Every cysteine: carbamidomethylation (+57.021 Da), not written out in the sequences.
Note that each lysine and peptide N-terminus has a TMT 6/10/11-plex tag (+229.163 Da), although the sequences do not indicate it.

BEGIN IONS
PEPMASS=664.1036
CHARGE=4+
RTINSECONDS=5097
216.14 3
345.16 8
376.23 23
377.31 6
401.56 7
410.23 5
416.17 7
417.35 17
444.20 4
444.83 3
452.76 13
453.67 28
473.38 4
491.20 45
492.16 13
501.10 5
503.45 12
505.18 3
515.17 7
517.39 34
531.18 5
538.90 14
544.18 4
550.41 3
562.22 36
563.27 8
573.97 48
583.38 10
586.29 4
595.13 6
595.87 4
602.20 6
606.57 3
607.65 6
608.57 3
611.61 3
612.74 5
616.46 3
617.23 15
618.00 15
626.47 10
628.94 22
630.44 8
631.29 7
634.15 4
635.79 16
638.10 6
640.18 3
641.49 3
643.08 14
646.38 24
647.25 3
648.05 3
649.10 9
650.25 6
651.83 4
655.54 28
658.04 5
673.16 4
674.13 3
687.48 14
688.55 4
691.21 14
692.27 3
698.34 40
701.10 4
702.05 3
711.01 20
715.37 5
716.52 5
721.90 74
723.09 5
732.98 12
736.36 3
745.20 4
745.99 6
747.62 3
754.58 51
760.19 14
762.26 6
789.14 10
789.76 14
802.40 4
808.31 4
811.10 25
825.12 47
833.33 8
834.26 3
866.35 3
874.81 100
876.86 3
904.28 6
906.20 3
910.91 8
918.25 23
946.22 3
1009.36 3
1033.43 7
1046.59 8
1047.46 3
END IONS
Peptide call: VVYGGGAAEISCALAVSQEADK, probability 99%
Molecular formula: C109[13C]8H191N27[15N]2O38S; Intensity explained: 52%; Bonds covered: 15 of 21; Source protein: T-complex protein 1 subunit epsilon (Cct5, P80316); Organism: Mus musculus; Neutral mass: 2652.385 Da; Residues whose order the peaks leave open: V1-G6, C12-A13
Fragment annotation: 376.23 = y1; 377.31 = y1 iso1; 417.35 = b7^2; 453.67 = y6^2; 491.20 = y2; 492.16 = y2 iso1; 503.45 = y7^2; 517.39 = b9^2; 538.90 = y8^2; 562.22 = y3; 573.97 = b10^2; 617.23 = b11^2; 691.21 = y4; 692.27 = y4 iso1; 711.01 = y11^2; 732.98 = b13^2; 754.58 = y12^2; 762.26 = b6; 789.76 = b14^2; 811.10 = y13^2; 825.12 = b15^2; 833.33 = b7; 834.26 = b7 iso1; 874.81 = b16^2; 904.28 = b8; 918.25 = b17^2; 1033.43 = b9

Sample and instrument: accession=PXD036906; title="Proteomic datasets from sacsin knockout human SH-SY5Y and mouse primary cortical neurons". Biological source: Mus musculus. The enzyme used for digestion was trypsin. The data were collected using CID fragmentation. Fragment m/z values are accurate only to about 0.5.